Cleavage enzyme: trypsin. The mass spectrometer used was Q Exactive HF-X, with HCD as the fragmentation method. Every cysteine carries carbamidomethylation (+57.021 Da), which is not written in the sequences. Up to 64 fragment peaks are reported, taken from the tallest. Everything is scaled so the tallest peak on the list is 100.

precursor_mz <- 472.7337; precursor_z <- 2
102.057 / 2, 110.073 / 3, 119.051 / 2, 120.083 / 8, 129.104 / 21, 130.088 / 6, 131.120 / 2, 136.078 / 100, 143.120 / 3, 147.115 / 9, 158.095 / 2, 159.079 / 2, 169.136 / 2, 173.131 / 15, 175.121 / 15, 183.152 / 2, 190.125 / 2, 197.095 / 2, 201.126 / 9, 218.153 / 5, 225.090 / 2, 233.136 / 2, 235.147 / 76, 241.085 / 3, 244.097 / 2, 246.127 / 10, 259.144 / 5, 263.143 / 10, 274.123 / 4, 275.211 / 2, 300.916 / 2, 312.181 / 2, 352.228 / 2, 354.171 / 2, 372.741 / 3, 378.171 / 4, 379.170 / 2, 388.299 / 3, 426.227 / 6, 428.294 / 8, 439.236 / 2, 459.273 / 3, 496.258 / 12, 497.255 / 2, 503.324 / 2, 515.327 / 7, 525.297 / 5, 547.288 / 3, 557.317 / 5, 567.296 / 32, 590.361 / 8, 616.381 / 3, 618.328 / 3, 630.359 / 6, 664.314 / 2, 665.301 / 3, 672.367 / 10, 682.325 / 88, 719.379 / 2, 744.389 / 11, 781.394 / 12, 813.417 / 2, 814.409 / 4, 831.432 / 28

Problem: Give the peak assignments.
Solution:
175.12	y1 +R
439.24	y3 +YT
496.26	y4 +G
567.30	y5 +A
682.33	y6 +D
781.39	y7 +V
263.14	b2 +YV
378.17	b3 +D
158.10	y1-NH3
259.14	y2-NH3
664.31	y6-H2O
665.30	y6-NH3
235.15	a2
244.10	int DAG
136.08	immonium Y

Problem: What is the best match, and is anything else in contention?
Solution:
#1 YVDAGYTR 99%
Probably mixed in: ISNDSPIAK (2+, m/z 472.76): y1 147.12, b2 201.13, y2 218.15, y4 428.29, y5 515.33, y6 630.36, y8 831.43